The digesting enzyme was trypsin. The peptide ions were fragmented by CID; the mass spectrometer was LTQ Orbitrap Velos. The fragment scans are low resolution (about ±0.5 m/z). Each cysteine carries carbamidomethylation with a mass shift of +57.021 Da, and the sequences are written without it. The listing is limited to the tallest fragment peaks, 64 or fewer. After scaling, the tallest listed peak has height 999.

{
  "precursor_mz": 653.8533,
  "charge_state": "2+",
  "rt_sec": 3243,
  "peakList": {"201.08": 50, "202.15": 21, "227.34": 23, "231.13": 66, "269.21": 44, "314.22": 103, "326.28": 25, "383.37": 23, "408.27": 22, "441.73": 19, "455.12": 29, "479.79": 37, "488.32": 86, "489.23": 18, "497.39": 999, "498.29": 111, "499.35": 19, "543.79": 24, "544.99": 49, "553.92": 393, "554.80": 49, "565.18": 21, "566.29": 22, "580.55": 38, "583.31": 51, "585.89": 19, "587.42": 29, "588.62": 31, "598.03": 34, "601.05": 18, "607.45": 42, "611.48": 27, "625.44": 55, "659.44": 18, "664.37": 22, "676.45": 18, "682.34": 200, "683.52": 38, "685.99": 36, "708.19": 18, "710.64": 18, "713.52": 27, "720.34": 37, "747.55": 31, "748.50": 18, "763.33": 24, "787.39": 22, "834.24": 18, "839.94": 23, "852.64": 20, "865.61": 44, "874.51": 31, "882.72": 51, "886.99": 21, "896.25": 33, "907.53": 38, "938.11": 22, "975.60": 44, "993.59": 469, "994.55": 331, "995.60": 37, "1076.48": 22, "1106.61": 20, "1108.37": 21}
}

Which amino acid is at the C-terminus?
D (aspartate).

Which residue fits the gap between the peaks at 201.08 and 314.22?
The separation is 113.14, consistent with leucine or isoleucine (L/I) at residue mass 113.08.

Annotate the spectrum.
231.13 y2; 455.12 y4; 583.31 y5; 682.34 y6; 993.59 y9; 497.39 y9++; 553.92 y10++; 201.08 b2; 314.22 b3; 625.44 b6; 852.64 b8; 565.18 y5-H2O; 566.29 y5-NH3; 664.37 y6-H2O; 975.60 y9-H2O; 488.32 y9-H2O++; 607.45 b6-H2O; 383.37 a4; 683.52 y6 isotope; 994.55 y9 isotope

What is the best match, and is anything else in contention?
SIIPTIVQHSPD (very strong)

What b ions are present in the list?
b2, b3, b6 and b8.